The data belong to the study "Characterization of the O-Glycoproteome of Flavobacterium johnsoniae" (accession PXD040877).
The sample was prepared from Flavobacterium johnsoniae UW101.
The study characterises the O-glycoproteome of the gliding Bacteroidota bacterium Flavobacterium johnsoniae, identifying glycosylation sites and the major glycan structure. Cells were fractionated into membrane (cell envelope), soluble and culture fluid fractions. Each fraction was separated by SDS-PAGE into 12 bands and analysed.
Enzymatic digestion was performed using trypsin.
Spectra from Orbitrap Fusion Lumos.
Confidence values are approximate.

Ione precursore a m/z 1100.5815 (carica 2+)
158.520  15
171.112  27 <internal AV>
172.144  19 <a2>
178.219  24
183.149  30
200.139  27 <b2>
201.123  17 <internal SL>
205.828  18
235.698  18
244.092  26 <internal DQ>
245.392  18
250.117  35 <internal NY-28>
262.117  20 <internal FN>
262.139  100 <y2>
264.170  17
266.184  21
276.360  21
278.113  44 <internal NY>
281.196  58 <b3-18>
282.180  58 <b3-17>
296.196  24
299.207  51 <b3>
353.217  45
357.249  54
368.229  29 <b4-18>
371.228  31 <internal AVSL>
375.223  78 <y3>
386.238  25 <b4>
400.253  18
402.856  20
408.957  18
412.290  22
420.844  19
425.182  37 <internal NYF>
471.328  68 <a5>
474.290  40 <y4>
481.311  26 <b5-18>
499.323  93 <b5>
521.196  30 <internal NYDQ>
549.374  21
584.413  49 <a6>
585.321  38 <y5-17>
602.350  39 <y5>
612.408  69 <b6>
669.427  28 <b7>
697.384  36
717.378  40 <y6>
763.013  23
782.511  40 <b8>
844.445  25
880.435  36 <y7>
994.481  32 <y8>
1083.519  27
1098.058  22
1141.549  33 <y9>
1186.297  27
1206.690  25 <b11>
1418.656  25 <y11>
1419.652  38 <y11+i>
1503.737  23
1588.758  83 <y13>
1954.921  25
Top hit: KAVSLIGINYFNYDQVIDK (confidence 0.99)
Formula: C102H158N24O30
Calculated monoisotopic mass: 2199.1576 Da
Precursor error: -4.1 ppm
Explained intensity: 71%
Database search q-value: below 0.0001
From protein: TonB-dependent receptor, plug (Fjoh_0928, A5FLE9)
Position in protein: 260-278